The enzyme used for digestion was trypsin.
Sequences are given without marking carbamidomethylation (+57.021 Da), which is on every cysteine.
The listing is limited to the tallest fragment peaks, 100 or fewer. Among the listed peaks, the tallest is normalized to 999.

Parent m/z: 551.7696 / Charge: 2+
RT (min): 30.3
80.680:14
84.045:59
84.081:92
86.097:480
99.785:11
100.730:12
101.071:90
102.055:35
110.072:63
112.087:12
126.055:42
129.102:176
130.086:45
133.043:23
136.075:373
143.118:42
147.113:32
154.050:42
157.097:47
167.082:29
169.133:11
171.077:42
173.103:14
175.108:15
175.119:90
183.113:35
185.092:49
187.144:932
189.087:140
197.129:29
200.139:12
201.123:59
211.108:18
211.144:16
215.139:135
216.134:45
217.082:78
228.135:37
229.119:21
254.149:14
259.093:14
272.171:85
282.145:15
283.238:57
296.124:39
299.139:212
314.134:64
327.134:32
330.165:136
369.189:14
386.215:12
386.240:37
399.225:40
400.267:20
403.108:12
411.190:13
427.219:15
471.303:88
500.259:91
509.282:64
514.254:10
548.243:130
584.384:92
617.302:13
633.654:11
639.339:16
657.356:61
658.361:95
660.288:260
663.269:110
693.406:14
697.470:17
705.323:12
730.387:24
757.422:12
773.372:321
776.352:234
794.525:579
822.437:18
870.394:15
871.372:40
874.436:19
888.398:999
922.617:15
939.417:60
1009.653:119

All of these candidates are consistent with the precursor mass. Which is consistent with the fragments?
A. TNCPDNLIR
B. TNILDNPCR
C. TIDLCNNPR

C
Per candidate, the matched b and y ions number 1 for A, 1 for B and 9 for C.

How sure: 99%
Identified fragments:
imm(L/I)	86.10
imm(R-NH3)	112.09
imm(C(cam))	133.04
y1	175.12
a2	187.14
b2-H2O	197.13
int. ID-CO	201.12
b2	215.14
int. ID	229.12
y2	272.17
b3	330.17
y3-NH3	369.19
y3	386.22
y4	500.26
y5	660.29
y6	773.37
y7-H2O	870.39
y7-NH3	871.37
y7	888.40
Further peaks fit a co-eluting peptide: SEPSEISKPLIAKPR, charge 3, m/z 551.32; its peaks: b2 217.08, b3 314.13, y3 400.27, y4 471.30, y5 584.38, y6 697.47, y7 794.53, y8 922.62, y9 1009.65